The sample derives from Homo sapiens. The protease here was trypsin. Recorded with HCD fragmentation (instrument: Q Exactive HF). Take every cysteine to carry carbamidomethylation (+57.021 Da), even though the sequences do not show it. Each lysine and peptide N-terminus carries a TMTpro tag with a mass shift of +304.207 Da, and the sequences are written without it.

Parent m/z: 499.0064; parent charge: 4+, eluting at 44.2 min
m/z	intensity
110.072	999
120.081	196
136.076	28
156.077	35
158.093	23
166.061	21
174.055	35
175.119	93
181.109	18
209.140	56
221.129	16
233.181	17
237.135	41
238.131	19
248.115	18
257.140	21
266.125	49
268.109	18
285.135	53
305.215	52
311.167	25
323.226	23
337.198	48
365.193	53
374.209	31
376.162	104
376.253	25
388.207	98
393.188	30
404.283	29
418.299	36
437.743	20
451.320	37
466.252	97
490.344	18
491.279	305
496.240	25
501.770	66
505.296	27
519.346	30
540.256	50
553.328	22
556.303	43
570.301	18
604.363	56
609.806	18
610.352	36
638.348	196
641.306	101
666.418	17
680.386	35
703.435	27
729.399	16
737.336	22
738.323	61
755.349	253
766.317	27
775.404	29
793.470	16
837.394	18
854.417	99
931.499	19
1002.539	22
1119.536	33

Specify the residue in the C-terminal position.
Arginine, written R.

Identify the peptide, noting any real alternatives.
ADFHVGAHVNTFW(+31.99)R (confidence 0.90)

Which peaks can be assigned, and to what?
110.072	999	imm. H
120.081	196	imm. F
136.076	28	?
156.077	35	?
158.093	23	y1-NH3
166.061	21	?
174.055	35	?
175.119	93	y1
181.109	18	?
209.140	56	int(HV-CO)
221.129	16	?
233.181	17	?
237.135	41	int(HV)
238.131	19	?
248.115	18	?
257.140	21	int(FH-CO)
266.125	49	int(GAH)
268.109	18	?
285.135	53	int(FH)
305.215	52	whole tag
311.167	25	?
323.226	23	?
337.198	48	?
365.193	53	int(HVGA)
374.209	31	?
376.162	104	y2-NH3
376.253	25	b1
388.207	98	b4++
393.188	30	y2
404.283	29	?
418.299	36	?
437.743	20	b5++
451.320	37	?
466.252	97	b6++
490.344	18	?
491.279	305	b2
496.240	25	y7++
501.770	66	b7++
505.296	27	?
519.346	30	?
540.256	50	y3
553.328	22	?
556.303	43	?
570.301	18	b8++
604.363	56	?
609.806	18	y10++
610.352	36	a3
638.348	196	b3
641.306	101	y4
666.418	17	?
680.386	35	?
703.435	27	?
729.399	16	?
737.336	22	y5-H2O
738.323	61	y5-NH3
755.349	253	y5
766.317	27	?
775.404	29	b4
793.470	16	?
837.394	18	y6-NH3
854.417	99	y6
931.499	19	b6
1002.539	22	b7
1119.536	33	y9

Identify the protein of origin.
Cleavage and polyadenylation specificity factor subunit 1 (CPSF1, Q10570), residues 1300 to 1313.

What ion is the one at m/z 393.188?
m/z 393.188 is identified as y2, representing the last 2 residues (WR), charge 1+.